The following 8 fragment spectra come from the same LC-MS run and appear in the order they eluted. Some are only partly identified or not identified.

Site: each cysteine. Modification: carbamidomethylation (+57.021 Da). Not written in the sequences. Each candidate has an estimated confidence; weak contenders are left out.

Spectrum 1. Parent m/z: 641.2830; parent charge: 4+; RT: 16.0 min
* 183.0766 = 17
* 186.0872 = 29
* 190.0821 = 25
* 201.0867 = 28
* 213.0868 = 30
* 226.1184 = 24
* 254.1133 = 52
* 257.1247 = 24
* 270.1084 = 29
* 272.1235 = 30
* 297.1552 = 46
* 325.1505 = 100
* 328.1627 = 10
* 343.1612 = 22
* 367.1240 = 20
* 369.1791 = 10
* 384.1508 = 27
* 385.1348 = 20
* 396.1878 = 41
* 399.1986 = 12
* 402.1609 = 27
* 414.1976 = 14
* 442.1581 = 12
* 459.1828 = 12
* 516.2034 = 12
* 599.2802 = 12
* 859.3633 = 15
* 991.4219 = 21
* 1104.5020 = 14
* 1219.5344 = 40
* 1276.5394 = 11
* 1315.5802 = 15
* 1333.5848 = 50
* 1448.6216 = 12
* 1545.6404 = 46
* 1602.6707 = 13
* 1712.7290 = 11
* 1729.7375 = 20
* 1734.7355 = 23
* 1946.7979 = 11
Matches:
1. EAAAAGQAGTPTTSHSHQDIN[Deamidated]GGPDGN - leaning
Assignments:
* 183.0766 = 17 b2-H2O
* 186.0872 = 29 GQ internal
* 190.0821 = 25 y2
* 201.0867 = 28 b2
* 213.0868 = 30 PD internal
* 226.1184 = 24 unknown
* 254.1133 = 52 b3-H2O
* 257.1247 = 24 AGQ internal
* 270.1084 = 29 GPD internal
* 272.1235 = 30 b3
* 297.1552 = 46 unknown
* 325.1505 = 100 b4-H2O
* 328.1627 = 10 AAGQ internal
* 343.1612 = 22 b4
* 367.1240 = 20 unknown
* 369.1791 = 10 unknown
* 384.1508 = 27 y4-H2O
* 385.1348 = 20 y4-NH3
* 396.1878 = 41 b5-H2O
* 399.1986 = 12 unknown
* 402.1609 = 27 y4
* 414.1976 = 14 b5
* 442.1581 = 12 y5-NH3
* 459.1828 = 12 y5
* 516.2034 = 12 y6
* 599.2802 = 12 b7
* 859.3633 = 15 y17-NH3^2
* 991.4219 = 21 unknown
* 1104.5020 = 14 unknown
* 1219.5344 = 40 unknown
* 1276.5394 = 11 unknown
* 1315.5802 = 15 unknown
* 1333.5848 = 50 unknown
* 1448.6216 = 12 unknown
* 1545.6404 = 46 unknown
* 1602.6707 = 13 unknown
* 1712.7290 = 11 unknown
* 1729.7375 = 20 unknown
* 1734.7355 = 23 y17
* 1946.7979 = 11 y20-NH3

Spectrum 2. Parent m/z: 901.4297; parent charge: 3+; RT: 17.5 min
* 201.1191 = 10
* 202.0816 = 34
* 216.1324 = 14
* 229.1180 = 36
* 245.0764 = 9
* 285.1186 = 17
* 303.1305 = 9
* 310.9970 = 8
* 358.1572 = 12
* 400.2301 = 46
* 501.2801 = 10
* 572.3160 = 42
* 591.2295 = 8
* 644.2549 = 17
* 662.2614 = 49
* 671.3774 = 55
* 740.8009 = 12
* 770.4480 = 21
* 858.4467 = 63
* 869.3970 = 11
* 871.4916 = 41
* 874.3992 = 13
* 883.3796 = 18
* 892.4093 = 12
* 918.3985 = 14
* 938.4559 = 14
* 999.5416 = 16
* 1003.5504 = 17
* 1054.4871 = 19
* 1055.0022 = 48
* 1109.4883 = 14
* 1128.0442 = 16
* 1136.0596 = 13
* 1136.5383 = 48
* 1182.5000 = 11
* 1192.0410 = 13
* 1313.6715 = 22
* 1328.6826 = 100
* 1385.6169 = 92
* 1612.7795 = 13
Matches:
1. NSTQYSQQGQHQGEQQTVVATPQR as its M+2 isotope - leaning
2. NSTQYSQQGQHQ[Deamidated]GEQQTVVATPQR as its M+1 isotope - doubtful
3. NSTQYSQQGQ[Deamidated]HQGEQQTVVATPQR as its M+1 isotope - doubtful
The 1 Da shift has two readings: isotope or deamidation.
Assignments, assuming the first:
* 201.1191 = 10 unknown
* 202.0816 = 34 b2
* 216.1324 = 14 unknown
* 229.1180 = 36 unknown
* 245.0764 = 9 unknown
* 285.1186 = 17 b3-H2O
* 303.1305 = 9 b3
* 310.9970 = 8 unknown
* 358.1572 = 12 unknown
* 400.2301 = 46 y3
* 501.2801 = 10 y4
* 572.3160 = 42 y5
* 591.2295 = 8 unknown
* 644.2549 = 17 unknown
* 662.2614 = 49 unknown
* 671.3774 = 55 y6
* 740.8009 = 12 unknown
* 770.4480 = 21 y7
* 858.4467 = 63 unknown
* 869.3970 = 11 unknown
* 871.4916 = 41 y8
* 874.3992 = 13 unknown
* 883.3796 = 18 unknown
* 892.4093 = 12 unknown
* 918.3985 = 14 unknown
* 938.4559 = 14 unknown
* 999.5416 = 16 y9
* 1003.5504 = 17 unknown
* 1054.4871 = 19 unknown
* 1055.0022 = 48 unknown
* 1109.4883 = 14 unknown
* 1128.0442 = 16 unknown
* 1136.0596 = 13 unknown
* 1136.5383 = 48 unknown
* 1182.5000 = 11 unknown
* 1192.0410 = 13 unknown
* 1313.6715 = 22 y12
* 1328.6826 = 100 unknown
* 1385.6169 = 92 unknown
* 1612.7795 = 13 unknown

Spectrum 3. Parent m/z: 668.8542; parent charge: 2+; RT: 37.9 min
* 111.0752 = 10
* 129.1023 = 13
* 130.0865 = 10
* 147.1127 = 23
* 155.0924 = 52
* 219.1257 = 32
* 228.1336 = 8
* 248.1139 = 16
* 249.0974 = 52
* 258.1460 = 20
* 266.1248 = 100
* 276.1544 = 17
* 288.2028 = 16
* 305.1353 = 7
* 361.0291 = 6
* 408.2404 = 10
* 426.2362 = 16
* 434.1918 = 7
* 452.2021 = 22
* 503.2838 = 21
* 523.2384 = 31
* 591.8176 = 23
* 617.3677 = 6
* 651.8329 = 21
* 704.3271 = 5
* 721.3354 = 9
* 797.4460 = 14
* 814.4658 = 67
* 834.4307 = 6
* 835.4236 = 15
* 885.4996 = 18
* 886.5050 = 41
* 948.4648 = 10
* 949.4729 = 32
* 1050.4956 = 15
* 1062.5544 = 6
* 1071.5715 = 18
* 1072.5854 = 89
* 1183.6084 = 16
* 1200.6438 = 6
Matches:
1. HQWAPTLNIEK - confident
Modifications: none
Theoretical neutral mass: 1335.6935 Da
Source protein: Large ribosomal subunit protein uL15 (SMACR_02651, A0A8S9A377)
Termini: one end was not made by the enzyme
Assignments:
* 111.0752 = 10 unknown
* 129.1023 = 13 y1-H2O
* 130.0865 = 10 y1-NH3
* 147.1127 = 23 y1
* 155.0924 = 52 unknown
* 219.1257 = 32 unknown
* 228.1336 = 8 LN internal
* 248.1139 = 16 b2-H2O
* 249.0974 = 52 b2-NH3
* 258.1460 = 20 y2-H2O
* 266.1248 = 100 b2
* 276.1544 = 17 y2
* 288.2028 = 16 unknown
* 305.1353 = 7 unknown
* 361.0291 = 6 unknown
* 408.2404 = 10 unknown
* 426.2362 = 16 PTLN internal
* 434.1918 = 7 b3-H2O
* 452.2021 = 22 b3
* 503.2838 = 21 y4
* 523.2384 = 31 b4
* 591.8176 = 23 y10-NH3^2
* 617.3677 = 6 unknown
* 651.8329 = 21 unknown
* 704.3271 = 5 unknown
* 721.3354 = 9 b6
* 797.4460 = 14 y7-NH3
* 814.4658 = 67 y7
* 834.4307 = 6 b7
* 835.4236 = 15 unknown
* 885.4996 = 18 y8
* 886.5050 = 41 unknown
* 948.4648 = 10 b8
* 949.4729 = 32 unknown
* 1050.4956 = 15 unknown
* 1062.5544 = 6 unknown
* 1071.5715 = 18 y9
* 1072.5854 = 89 unknown
* 1183.6084 = 16 unknown
* 1200.6438 = 6 unknown

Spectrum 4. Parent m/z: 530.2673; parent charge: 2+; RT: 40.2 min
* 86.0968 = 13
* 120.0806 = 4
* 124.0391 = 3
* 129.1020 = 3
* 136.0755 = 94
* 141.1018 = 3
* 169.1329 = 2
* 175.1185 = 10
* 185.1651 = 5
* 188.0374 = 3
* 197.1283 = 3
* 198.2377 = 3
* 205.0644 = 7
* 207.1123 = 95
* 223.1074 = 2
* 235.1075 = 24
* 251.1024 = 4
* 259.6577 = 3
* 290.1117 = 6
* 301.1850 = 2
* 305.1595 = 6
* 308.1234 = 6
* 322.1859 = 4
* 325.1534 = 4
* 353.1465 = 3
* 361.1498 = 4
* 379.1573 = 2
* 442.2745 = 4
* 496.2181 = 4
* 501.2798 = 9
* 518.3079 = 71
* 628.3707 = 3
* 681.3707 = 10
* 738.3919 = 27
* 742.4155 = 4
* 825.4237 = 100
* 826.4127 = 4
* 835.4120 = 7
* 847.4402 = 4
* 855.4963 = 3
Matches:
1. AYSGYPVFR - confident
Modifications: none
Theoretical neutral mass: 1058.5185 Da
Source protein: Rhamnogalacturonase A/B/Epimerase-like pectate lyase domain-containing protein (SMACR_03480, A0A8S8ZWV1)
Termini: one end was not made by the enzyme
Assignments:
* 86.0968 = 13 unknown
* 120.0806 = 4 immonium F
* 124.0391 = 3 unknown
* 129.1020 = 3 unknown
* 136.0755 = 94 immonium Y
* 141.1018 = 3 unknown
* 169.1329 = 2 PV-CO internal
* 175.1185 = 10 y1
* 185.1651 = 5 unknown
* 188.0374 = 3 unknown
* 197.1283 = 3 PV internal
* 198.2377 = 3 unknown
* 205.0644 = 7 unknown
* 207.1123 = 95 a2
* 223.1074 = 2 YS-CO internal
* 235.1075 = 24 b2
* 251.1024 = 4 YS internal
* 259.6577 = 3 y4^2
* 290.1117 = 6 YSG-H2O internal
* 301.1850 = 2 unknown
* 305.1595 = 6 y2-NH3
* 308.1234 = 6 YSG internal
* 322.1859 = 4 y2
* 325.1534 = 4 unknown
* 353.1465 = 3 unknown
* 361.1498 = 4 b4-H2O
* 379.1573 = 2 b4
* 442.2745 = 4 unknown
* 496.2181 = 4 unknown
* 501.2798 = 9 y4-NH3
* 518.3079 = 71 y4
* 628.3707 = 3 unknown
* 681.3707 = 10 y5
* 738.3919 = 27 y6
* 742.4155 = 4 unknown
* 825.4237 = 100 y7
* 826.4127 = 4 unknown
* 835.4120 = 7 unknown
* 847.4402 = 4 unknown
* 855.4963 = 3 unknown

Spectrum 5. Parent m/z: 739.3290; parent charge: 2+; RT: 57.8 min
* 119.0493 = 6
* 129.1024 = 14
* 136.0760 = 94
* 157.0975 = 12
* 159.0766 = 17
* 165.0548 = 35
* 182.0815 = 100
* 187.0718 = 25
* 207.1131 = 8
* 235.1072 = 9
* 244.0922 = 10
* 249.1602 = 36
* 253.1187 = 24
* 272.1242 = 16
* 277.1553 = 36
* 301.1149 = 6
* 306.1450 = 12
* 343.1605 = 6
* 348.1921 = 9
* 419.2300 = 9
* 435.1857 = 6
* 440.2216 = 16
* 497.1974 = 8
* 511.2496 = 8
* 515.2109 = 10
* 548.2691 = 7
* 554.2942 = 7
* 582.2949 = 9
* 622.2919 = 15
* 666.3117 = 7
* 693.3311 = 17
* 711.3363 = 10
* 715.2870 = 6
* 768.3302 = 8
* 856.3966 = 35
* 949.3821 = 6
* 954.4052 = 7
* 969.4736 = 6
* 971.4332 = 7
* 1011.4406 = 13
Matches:
1. YLYAAEGGEGVDAY - confident
Modifications: none
Theoretical neutral mass: 1476.6409 Da
Source protein: Uncharacterized protein (SMACR_01351, A0A8S8ZR45)
Termini: one end was not made by the enzyme
Assignments:
* 119.0493 = 6 unknown
* 129.1024 = 14 GV-CO internal
* 136.0760 = 94 immonium Y
* 157.0975 = 12 GV internal
* 159.0766 = 17 EG-CO internal
* 165.0548 = 35 unknown
* 182.0815 = 100 y1
* 187.0718 = 25 EG internal
* 207.1131 = 8 unknown
* 235.1072 = 9 y2-H2O
* 244.0922 = 10 EGG internal
* 249.1602 = 36 a2
* 253.1187 = 24 y2
* 272.1242 = 16 AAE internal
* 277.1553 = 36 b2
* 301.1149 = 6 GGEG internal
* 306.1450 = 12 YAA internal
* 343.1605 = 6 GEGV internal
* 348.1921 = 9 LYA internal
* 419.2300 = 9 LYAA internal
* 435.1857 = 6 YAAE internal
* 440.2216 = 16 b3
* 497.1974 = 8 unknown
* 511.2496 = 8 b4
* 515.2109 = 10 unknown
* 548.2691 = 7 unknown
* 554.2942 = 7 a5
* 582.2949 = 9 b5
* 622.2919 = 15 unknown
* 666.3117 = 7 unknown
* 693.3311 = 17 b6-H2O
* 711.3363 = 10 b6
* 715.2870 = 6 unknown
* 768.3302 = 8 unknown
* 856.3966 = 35 unknown
* 949.3821 = 6 y10-H2O
* 954.4052 = 7 unknown
* 969.4736 = 6 unknown
* 971.4332 = 7 unknown
* 1011.4406 = 13 b10

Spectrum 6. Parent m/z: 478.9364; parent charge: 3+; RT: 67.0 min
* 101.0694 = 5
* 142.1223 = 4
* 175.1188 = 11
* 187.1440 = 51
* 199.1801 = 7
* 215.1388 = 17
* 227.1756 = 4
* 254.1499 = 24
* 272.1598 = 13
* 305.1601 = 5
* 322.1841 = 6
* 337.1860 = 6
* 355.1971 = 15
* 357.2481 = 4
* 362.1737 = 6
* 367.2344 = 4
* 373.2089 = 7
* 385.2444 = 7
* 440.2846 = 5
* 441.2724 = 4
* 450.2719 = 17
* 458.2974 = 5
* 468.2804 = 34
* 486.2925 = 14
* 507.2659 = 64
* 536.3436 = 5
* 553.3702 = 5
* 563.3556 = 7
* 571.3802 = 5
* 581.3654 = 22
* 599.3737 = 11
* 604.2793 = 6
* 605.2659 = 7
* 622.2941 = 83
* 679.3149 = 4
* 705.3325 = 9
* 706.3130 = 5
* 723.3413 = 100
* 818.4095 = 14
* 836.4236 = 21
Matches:
1. TLGTLIITN[Deamidated]GQFR - confident
Modifications: deamidation on N9
Theoretical neutral mass: 1433.7878 Da
Source protein: DNA ligase (SMACR_00082, A0A8S8ZKB7)
Assignments:
* 101.0694 = 5 immonium Q
* 142.1223 = 4 unknown
* 175.1188 = 11 y1
* 187.1440 = 51 a2
* 199.1801 = 7 LI-CO internal
* 215.1388 = 17 b2
* 227.1756 = 4 LI internal
* 254.1499 = 24 b3-H2O
* 272.1598 = 13 b3
* 305.1601 = 5 y2-NH3
* 322.1841 = 6 y2
* 337.1860 = 6 unknown
* 355.1971 = 15 b4-H2O
* 357.2481 = 4 unknown
* 362.1737 = 6 y6^2
* 367.2344 = 4 unknown
* 373.2089 = 7 b4
* 385.2444 = 7 LGTL internal
* 440.2846 = 5 unknown
* 441.2724 = 4 unknown
* 450.2719 = 17 unknown
* 458.2974 = 5 a5
* 468.2804 = 34 b5-H2O
* 486.2925 = 14 b5
* 507.2659 = 64 y4
* 536.3436 = 5 unknown
* 553.3702 = 5 unknown
* 563.3556 = 7 unknown
* 571.3802 = 5 a6
* 581.3654 = 22 b6-H2O
* 599.3737 = 11 b6
* 604.2793 = 6 unknown
* 605.2659 = 7 y5-NH3
* 622.2941 = 83 y5
* 679.3149 = 4 unknown
* 705.3325 = 9 y6-H2O
* 706.3130 = 5 y6-NH3
* 723.3413 = 100 y6
* 818.4095 = 14 y7-H2O
* 836.4236 = 21 y7

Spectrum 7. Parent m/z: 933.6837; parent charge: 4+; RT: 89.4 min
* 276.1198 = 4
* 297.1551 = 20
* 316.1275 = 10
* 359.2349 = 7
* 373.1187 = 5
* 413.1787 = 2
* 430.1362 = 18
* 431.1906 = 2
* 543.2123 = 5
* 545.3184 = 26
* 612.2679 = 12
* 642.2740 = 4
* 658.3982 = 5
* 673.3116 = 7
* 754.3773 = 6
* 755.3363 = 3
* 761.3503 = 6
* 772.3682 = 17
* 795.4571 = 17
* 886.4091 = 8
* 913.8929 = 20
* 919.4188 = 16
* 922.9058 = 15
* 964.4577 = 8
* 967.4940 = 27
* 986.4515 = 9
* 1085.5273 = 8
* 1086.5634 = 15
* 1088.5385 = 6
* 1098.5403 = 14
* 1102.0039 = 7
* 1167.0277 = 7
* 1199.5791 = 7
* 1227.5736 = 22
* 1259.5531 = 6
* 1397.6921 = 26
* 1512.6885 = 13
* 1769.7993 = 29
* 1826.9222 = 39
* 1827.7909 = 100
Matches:
1. ISGTNAEVM[Oxidation]PAQWEFQVGPCDGIEMGDHLWLAR as its M+1 isotope - leaning
2. ISGTNAEVMPAQW[Oxidation]EFQVGPCDGIEMGDHLWLAR as its M+1 isotope - doubtful
The peaks do not settle the modification site.
Source protein: Glutamine synthetase (SMACR_06609, A0A8S8ZPY6)
Assignments, assuming the first:
* 276.1198 = 4 unknown
* 297.1551 = 20 PAQ internal
* 316.1275 = 10 M[Oxidation]PA internal
* 359.2349 = 7 y3
* 373.1187 = 5 unknown
* 413.1787 = 2 unknown
* 430.1362 = 18 GPCD internal
* 431.1906 = 2 GIEM internal
* 543.2123 = 5 unknown
* 545.3184 = 26 y4
* 612.2679 = 12 unknown
* 642.2740 = 4 unknown
* 658.3982 = 5 y5
* 673.3116 = 7 b7
* 754.3773 = 6 b8-H2O
* 755.3363 = 3 unknown
* 761.3503 = 6 unknown
* 772.3682 = 17 b8
* 795.4571 = 17 y6
* 886.4091 = 8 unknown
* 913.8929 = 20 unknown
* 919.4188 = 16 b9
* 922.9058 = 15 unknown
* 964.4577 = 8 unknown
* 967.4940 = 27 y8
* 986.4515 = 9 unknown
* 1085.5273 = 8 unknown
* 1086.5634 = 15 unknown
* 1088.5385 = 6 unknown
* 1098.5403 = 14 y9
* 1102.0039 = 7 unknown
* 1167.0277 = 7 unknown
* 1199.5791 = 7 unknown
* 1227.5736 = 22 y10
* 1259.5531 = 6 unknown
* 1397.6921 = 26 y12
* 1512.6885 = 13 b14-H2O
* 1769.7993 = 29 y15
* 1826.9222 = 39 unknown
* 1827.7909 = 100 unknown

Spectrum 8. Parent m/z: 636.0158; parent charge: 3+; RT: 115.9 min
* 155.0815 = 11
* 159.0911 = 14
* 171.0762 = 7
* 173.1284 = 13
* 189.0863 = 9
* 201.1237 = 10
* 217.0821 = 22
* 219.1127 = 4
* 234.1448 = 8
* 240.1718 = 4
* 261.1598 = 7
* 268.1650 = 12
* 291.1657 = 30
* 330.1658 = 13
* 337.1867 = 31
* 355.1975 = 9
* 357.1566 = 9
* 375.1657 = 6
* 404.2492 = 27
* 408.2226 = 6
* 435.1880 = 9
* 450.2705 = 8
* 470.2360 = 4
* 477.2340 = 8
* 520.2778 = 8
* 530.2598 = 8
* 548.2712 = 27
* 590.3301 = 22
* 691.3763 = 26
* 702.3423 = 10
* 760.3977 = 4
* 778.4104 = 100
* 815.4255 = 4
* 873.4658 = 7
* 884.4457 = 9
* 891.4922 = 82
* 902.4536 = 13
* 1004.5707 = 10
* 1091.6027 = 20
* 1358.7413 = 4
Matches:
1. TDIFAPGLSILSTWIGSK - confident
Modifications: none
Theoretical neutral mass: 1905.0248 Da
Source protein: Uncharacterized protein (SMACR_01351, A0A8S8ZR45)
Termini: one end was not made by the enzyme
Assignments:
* 155.0815 = 11 PG internal
* 159.0911 = 14 immonium W
* 171.0762 = 7 unknown
* 173.1284 = 13 LS-CO internal
* 189.0863 = 9 a2
* 201.1237 = 10 LS internal
* 217.0821 = 22 b2
* 219.1127 = 4 FA internal
* 234.1448 = 8 y2
* 240.1718 = 4 unknown
* 261.1598 = 7 IF internal
* 268.1650 = 12 PGL internal
* 291.1657 = 30 y3
* 330.1658 = 13 b3
* 337.1867 = 31 y6-H2O^2
* 355.1975 = 9 PGLS internal
* 357.1566 = 9 STW-H2O internal
* 375.1657 = 6 STW internal
* 404.2492 = 27 y4
* 408.2226 = 6 unknown
* 435.1880 = 9 unknown
* 450.2705 = 8 unknown
* 470.2360 = 4 unknown
* 477.2340 = 8 b4
* 520.2778 = 8 a5
* 530.2598 = 8 b5-H2O
* 548.2712 = 27 b5
* 590.3301 = 22 y5
* 691.3763 = 26 y6
* 702.3423 = 10 b7
* 760.3977 = 4 y7-H2O
* 778.4104 = 100 y7
* 815.4255 = 4 b8
* 873.4658 = 7 unknown
* 884.4457 = 9 b9-H2O
* 891.4922 = 82 y8
* 902.4536 = 13 b9
* 1004.5707 = 10 y9
* 1091.6027 = 20 y10
* 1358.7413 = 4 unknown

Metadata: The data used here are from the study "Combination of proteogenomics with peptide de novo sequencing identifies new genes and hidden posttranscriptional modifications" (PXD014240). The biological material was derived from Sordaria macrospora. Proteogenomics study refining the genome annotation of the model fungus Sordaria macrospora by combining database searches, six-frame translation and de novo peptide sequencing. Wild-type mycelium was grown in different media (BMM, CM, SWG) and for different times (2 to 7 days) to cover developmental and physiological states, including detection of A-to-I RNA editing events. The sample: strain: R19027 (wild type); genotype: wild type; genome: PRJNA391581; material: mycelium; time: 7 days; medium: BMM liquid medium; method: trypsin digestion, pH 8. For digestion, trypsin was used.